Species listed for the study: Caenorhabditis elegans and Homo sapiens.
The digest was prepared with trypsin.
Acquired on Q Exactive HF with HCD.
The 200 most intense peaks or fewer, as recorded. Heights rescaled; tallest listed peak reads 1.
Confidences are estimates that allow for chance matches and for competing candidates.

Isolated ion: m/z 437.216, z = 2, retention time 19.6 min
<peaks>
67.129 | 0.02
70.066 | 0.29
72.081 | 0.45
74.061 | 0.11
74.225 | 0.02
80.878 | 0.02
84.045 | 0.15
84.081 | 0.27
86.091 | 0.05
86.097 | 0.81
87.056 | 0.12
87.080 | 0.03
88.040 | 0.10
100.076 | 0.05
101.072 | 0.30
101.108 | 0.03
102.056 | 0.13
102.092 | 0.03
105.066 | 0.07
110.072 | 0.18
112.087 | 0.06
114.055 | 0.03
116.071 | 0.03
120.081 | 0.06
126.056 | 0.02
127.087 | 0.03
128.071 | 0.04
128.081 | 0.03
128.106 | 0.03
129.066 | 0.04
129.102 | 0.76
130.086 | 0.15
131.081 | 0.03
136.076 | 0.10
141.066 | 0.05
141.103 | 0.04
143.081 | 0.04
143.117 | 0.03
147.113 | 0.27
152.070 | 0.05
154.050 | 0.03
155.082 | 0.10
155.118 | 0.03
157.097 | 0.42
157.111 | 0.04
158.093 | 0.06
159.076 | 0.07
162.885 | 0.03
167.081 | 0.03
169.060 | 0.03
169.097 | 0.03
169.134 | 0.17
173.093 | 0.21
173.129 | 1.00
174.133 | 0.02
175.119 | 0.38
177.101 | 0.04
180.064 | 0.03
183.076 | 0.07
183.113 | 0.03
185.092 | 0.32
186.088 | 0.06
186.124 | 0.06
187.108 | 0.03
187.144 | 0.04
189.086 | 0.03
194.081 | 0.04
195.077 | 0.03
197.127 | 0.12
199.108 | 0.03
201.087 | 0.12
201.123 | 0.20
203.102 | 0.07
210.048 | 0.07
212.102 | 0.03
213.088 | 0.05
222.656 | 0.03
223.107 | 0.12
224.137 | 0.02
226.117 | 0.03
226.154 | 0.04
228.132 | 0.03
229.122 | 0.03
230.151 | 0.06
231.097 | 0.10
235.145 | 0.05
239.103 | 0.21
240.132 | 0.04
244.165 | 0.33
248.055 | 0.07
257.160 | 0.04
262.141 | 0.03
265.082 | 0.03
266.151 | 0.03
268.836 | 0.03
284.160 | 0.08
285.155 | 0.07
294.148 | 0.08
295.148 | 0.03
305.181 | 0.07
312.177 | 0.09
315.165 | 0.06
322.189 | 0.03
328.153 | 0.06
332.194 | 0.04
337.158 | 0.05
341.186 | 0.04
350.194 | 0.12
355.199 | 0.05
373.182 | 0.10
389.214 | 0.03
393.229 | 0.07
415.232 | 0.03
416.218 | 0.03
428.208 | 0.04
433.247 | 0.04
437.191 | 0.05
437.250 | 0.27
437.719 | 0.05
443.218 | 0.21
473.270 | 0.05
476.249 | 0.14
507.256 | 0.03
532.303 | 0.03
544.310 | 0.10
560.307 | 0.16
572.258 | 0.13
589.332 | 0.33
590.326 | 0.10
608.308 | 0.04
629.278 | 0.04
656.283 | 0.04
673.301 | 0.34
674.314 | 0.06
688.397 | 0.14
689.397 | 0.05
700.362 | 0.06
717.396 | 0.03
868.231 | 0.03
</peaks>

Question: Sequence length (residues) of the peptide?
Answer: The peptide has 7 residues.

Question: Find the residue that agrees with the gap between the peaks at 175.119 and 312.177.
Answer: The interval measures 137.058 and matches histidine (H), residue mass 137.059.

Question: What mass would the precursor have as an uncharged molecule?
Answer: Using (m/z − 1.00728) × 2, the mass is 872.417 Da.

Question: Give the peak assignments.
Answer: y1 = 175.119; y2 = 312.177; y3 = 443.218; y4 = 572.258; y5 = 673.301; y5++ = 337.158; b2 = 201.123; y1-NH3 = 158.093; y5-NH3 = 656.283; y5-H2O++ = 328.153; b2-H2O = 183.113; b3-H2O = 284.160; a2 = 173.129; precursor-H2O++ = 428.208; T immonium = 74.061; E-H2O immonium = 84.045; L/I immonium = 86.097; E immonium = 102.056; H immonium = 110.072; R-NH3 immonium = 112.087; a2 iso1 = 174.133

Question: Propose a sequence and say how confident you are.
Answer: SLTEMHR
Certainty: firm

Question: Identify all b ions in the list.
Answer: b2.

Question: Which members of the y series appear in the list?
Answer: y1, y2, y3, y4 and y5.